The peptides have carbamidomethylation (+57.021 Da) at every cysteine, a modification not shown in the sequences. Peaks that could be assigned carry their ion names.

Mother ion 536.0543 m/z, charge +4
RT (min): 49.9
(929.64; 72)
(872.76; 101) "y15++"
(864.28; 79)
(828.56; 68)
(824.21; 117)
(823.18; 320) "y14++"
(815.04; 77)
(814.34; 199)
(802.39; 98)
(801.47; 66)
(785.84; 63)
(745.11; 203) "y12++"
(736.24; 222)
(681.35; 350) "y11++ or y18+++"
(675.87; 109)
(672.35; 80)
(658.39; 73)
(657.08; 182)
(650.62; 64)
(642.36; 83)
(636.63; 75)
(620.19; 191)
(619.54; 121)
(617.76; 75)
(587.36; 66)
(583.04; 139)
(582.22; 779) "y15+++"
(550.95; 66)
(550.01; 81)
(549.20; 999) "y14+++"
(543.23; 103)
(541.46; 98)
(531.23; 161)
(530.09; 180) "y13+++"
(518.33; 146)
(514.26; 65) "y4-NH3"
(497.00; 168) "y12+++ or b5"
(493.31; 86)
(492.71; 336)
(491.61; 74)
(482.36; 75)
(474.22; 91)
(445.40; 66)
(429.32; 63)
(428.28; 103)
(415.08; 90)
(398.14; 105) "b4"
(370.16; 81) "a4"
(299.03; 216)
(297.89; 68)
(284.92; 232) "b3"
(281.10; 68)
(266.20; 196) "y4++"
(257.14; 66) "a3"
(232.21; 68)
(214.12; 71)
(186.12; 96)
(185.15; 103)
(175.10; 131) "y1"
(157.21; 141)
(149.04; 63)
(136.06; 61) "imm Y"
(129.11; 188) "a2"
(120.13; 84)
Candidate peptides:
* VGQIVGVQANLRYPDSIRR	very high, 99%
Modifications: none; Calculated monoisotopic mass: 2140.1865 Da; Error: +0.7 ppm; Residues whose order the peaks leave open: V1-Q3, Q8-D15, S16-R18

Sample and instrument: In terms of species, the sample is from Methylorubrum extorquens PA1. Experimental condition: strain: PA1; material: bacterial cells. For digestion, trypsin was used. Instrument: Orbitrap Fusion (fragmentation by HCD). Low-resolution MS/MS; allow 0.5 m/z on fragment masses.